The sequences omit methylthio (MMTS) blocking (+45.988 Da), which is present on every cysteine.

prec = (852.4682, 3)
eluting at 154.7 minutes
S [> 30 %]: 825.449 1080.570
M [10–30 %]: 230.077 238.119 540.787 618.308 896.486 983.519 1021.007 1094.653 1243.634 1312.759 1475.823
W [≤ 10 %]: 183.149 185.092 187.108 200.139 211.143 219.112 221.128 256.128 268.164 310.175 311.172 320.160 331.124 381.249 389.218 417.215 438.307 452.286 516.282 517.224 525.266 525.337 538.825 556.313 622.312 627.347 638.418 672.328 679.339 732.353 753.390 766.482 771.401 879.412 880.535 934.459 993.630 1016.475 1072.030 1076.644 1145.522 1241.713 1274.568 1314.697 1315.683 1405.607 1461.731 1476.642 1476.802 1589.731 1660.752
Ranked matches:
- KPIVSIQNLTFAYPSAPTAFVYK [high]
Modified residues: none
Formula: C123H187N27O32
Calculated mass: 2554.3835 Da
Matched intensity: 65%
Bonds covered: 15 of 22
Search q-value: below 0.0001
Protein match: Alpha-factor-transporting ATPase (STE6, P12866)
Organism: Saccharomyces cerevisiae
Precursor neutral mass: 2554.383 Da
Order not shown by the fragments: K1-V4, L9-T10, P17-T18, F20-V21, Y22-K23
Peak annotations:
mz,ion
185.092,int(PS)
187.108,int(VS)
211.143,b4-NH3++
219.112,int(FA)
238.119,int(PSA-H2O)
256.128,int(PSA)
310.175,y2
320.160,int(TFA)
417.215,int(PTAF)
438.307,b4
516.282,int(PTAFV)
525.266,int(PSAPTA)
525.337,b5
538.825,b10-H2O++
540.787,y10++
556.313,y4
622.312,y11++
627.347,y5
638.418,b6
679.339,int(PTAFVY)
766.482,b7
825.449,y7
880.535,b8
896.486,y8
983.519,y9
1076.644,b10-H2O
1080.570,y10
1094.653,b10
1241.713,b11
1243.634,y11
1312.759,b12
1461.731,y13
1475.823,b13

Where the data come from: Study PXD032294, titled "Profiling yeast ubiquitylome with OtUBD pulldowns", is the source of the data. Taxonomy: Saccharomyces cerevisiae. Sample conditions: material: whole cell lysate, affinity pulldown eluate; medium: YPD; time: mid-exponential phase. The proteins had been digested by trypsin. The instrument used was Q Exactive.